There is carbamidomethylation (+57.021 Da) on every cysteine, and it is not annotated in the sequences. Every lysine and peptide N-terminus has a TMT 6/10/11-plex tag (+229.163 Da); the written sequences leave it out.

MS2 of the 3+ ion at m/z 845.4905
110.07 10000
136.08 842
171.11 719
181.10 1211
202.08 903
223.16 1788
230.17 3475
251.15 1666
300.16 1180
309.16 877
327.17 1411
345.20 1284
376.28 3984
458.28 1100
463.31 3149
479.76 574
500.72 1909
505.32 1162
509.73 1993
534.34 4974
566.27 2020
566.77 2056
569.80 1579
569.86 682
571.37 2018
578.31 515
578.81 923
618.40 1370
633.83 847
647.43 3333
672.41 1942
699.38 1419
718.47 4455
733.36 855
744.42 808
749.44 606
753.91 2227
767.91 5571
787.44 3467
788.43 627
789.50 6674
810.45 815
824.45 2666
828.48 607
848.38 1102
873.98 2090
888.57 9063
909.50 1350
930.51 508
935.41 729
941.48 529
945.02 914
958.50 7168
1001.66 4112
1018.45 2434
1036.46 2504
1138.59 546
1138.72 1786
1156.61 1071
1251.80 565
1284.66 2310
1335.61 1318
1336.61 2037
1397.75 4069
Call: DLLTNGNPTQLHIVAAIASK
Assignment confidence: probable
Mods: only the fixed ones
Monoisotopic mass: 2533.4634 Da
Bonds covered: 14 of 19
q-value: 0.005
Protein match: Uracil phosphoribosyltransferase (EU348_05710, A0A411DK23)
Residues whose order the peaks leave open: N5-Q10
Peak annotations: y1 +K (376.28); y2 +S (463.31); y3 +A (534.34); y4 +I (647.43); y5 +A (718.47); y6 +A (789.50); y7 +V (888.57); y8 +I (1001.66); y9 +H (1138.72); y9^2 (569.86); y10 +L (1251.80); b1 +D (345.20); b2 +L (458.28); b3 +L (571.37); b4 +T (672.41); y2-18^2 (223.16); b9-17 (1138.59); internal VA (171.11); internal LH (251.15); internal PTQ-18 (309.16); internal PTQ (327.17); Imm-H (110.07); tag ion (230.17)

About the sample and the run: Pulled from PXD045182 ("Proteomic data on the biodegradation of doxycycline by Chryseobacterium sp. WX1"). The biological source of the sample is Chryseobacterium sp. P567. A doxycycline-degrading bacterium, Chryseobacterium sp. WX1, was studied to understand the molecular basis of doxycycline degradation. Cells were grown in triplicate in degradation medium with or without doxycycline (50 mg/L) for 24 h, and proteomes were compared by TMT-labelled quantitative proteomics, with the pooled TMT sample fractionated into 14 runs. Sample details: strain: WX1; material: cells; time: 24 h; medium: doxycycline degradation medium. Enzymatic digestion was performed using trypsin. The peptide ions were fragmented by HCD; the mass spectrometer was Orbitrap Exploris 480.